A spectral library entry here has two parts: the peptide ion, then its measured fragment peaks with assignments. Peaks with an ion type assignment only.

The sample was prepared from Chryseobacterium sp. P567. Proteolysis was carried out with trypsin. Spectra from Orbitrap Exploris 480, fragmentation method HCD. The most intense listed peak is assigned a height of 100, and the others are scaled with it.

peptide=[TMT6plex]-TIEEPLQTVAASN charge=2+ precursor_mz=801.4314
115.086/2 AA-CO internal
133.061/17 y(1)
143.081/3 AA internal
159.076/3 AS internal
171.113/2 VA internal
173.128/6 TV-CO internal
183.149/3 PL-CO internal
201.123/6 TV internal
202.118/2 QT-CO internal
203.067/6 y(2)-NH3
211.144/3 PL internal
212.103/24 QT-H2O internal
220.093/17 y(2)
230.113/10 QT internal
230.170/31 cleaved tag
242.149/3 LQ internal
272.160/6 TVA internal
273.119/5 y(3)-H2O
291.131/3 y(3)
331.217/5 b(1)
339.203/16 PLQ internal
344.157/4 y(4)-H2O
440.250/2 PLQT internal
444.301/7 b(2)
573.344/17 b(3)
674.392/6 a(4)
684.374/3 b(4)-H2O
702.386/100 b(4)
799.438/10 b(5)
884.528/9 a(6)
894.513/4 b(6)-H2O
912.523/64 b(6)
1012.587/4 a(7)
1040.581/20 b(7)
1123.620/24 b(8)-H2O
1141.631/11 b(8)
1222.685/3 b(9)-H2O
1240.696/4 b(9)
1311.736/4 b(10)
Estimated confidence: secure, 99%